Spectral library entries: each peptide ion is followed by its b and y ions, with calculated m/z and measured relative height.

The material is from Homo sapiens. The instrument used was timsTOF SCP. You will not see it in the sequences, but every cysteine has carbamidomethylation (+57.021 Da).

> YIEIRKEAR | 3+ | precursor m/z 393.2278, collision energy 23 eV
246.156	38	y2
277.155	22	b2
375.199	20	y3
386.743	32	y6++
451.264	94	y7++
503.294	28	y4
507.806	100	y8++

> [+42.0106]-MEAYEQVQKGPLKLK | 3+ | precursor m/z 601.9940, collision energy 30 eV
299.718	74	y5++
303.101	100	b2
388.292	37	y3
456.305	34	y8++
505.840	62	y9++
537.201	9	b4
598.429	43	y5
634.390	10	y11++
655.450	40	y6
715.922	97	y12++
751.440	57	y13++
815.962	51	y14++
911.604	24	y8
1010.672	45	y9

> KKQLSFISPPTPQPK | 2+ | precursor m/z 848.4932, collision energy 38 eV
469.277	69	y4
498.340	24	b4
732.440	45	b6
764.430	10	y7
845.524	22	b7
851.462	100	y8

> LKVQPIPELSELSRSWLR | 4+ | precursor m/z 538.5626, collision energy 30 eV
341.255	86	b3
459.269	32	y7++
469.313	18	b4
566.366	85	b5
567.307	53	y9++
674.398	59	b12++
688.370	64	y11++
736.896	100	y12++

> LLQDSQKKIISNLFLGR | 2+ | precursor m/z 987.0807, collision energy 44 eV
470.261	65	b4
492.293	67	y4
806.452	57	y7
919.536	67	y8
941.541	100	b8
1032.620	54	y9
1618.927	20	y14

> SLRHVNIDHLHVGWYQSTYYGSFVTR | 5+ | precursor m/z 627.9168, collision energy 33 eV
247.645	86	b4++
276.167	84	y2
354.201	88	b6++
357.224	77	b3
375.235	46	y3
410.743	50	b7++
468.257	81	b8++
494.283	40	b4
522.303	53	y4
536.786	91	b9++
593.328	56	b10++
593.352	29	b5
609.336	25	y5
661.857	11	b11++
666.357	61	y6
707.395	17	b6
711.392	50	b12++
739.902	100	b13++
820.479	42	b7
829.420	86	y7
832.942	43	b14++
914.474	26	b15++
935.506	45	b8
978.503	53	b16++
992.484	51	y8
1072.565	18	b9

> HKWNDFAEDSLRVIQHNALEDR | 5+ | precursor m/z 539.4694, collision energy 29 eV
266.161	100	b2
419.188	61	y3
452.240	50	b3
532.273	46	y4
566.283	54	b4
603.310	54	y5
681.310	42	b5
717.353	63	y6
775.924	51	y13++
799.889	90	b13++
828.379	45	b6
833.437	62	y14++
897.958	52	y15++
1064.525	54	y18++

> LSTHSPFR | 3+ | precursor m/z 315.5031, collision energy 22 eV
322.169	45	y5++
322.187	48	y2
372.693	60	y6++
419.240	47	y3
506.272	100	y4
643.331	27	y5
744.379	6	y6

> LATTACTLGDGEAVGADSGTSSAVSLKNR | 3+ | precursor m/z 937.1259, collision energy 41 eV
286.176	100	b3
387.224	72	b4
394.243	35	y7++
417.257	57	y3
458.261	53	b5
481.275	86	y9++
530.341	68	y4
603.826	89	y12++
617.373	25	y5
618.292	75	b6
716.441	40	y6
725.368	22	y15++
787.478	44	y7
903.453	72	y19++
960.966	70	y20++
1046.019	70	y22++
1062.590	35	y10

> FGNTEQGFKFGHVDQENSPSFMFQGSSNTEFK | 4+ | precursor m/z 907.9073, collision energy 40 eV
420.188	51	b4
423.224	29	y3
499.233	76	y9++
505.241	53	b9++
524.271	100	y4
549.230	47	b5
572.767	71	y10++
638.287	65	y11++
638.314	12	y5
677.289	37	b6
725.346	88	y6
725.349	52	b13++
734.310	52	b7
812.378	54	y7
869.400	47	y8
911.413	37	b16++
968.435	21	b17++
997.458	45	y9
1011.951	32	b18++
1144.527	35	y10
1177.527	25	b21++

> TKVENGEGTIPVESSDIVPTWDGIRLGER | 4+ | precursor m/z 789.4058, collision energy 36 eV
361.183	40	y3
400.741	59	y7++
458.254	19	y8++
458.261	53	b4
458.722	67	b9++
474.267	47	y4
515.264	47	b10++
572.304	8	b5
601.817	38	y10++
650.344	93	y11++
677.846	62	b13++
699.878	35	y12++
721.362	100	b14++
756.420	29	y13++
758.368	40	b7
800.474	41	y7
813.934	42	y14++
815.389	26	b8
857.450	47	y15++
878.934	53	b17++
900.966	85	y16++
916.437	52	b9
965.487	68	y17++
1015.021	41	y18++
1029.521	35	b10
1063.547	56	y19++
1354.685	7	b13

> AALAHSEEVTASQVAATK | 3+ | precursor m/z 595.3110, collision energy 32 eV
248.160	98	y2
319.198	100	y3
388.219	20	y8++
390.235	81	y4
405.193	56	b8++
454.727	61	b9++
464.262	48	b5
489.303	74	y5
540.770	76	b11++
551.294	37	b6
584.286	52	b12++
617.362	68	y6
660.836	75	y13++
680.336	37	b7
704.394	89	y7
775.431	59	y8
809.379	59	b8
876.479	37	y9
908.447	43	b9
1009.495	47	b10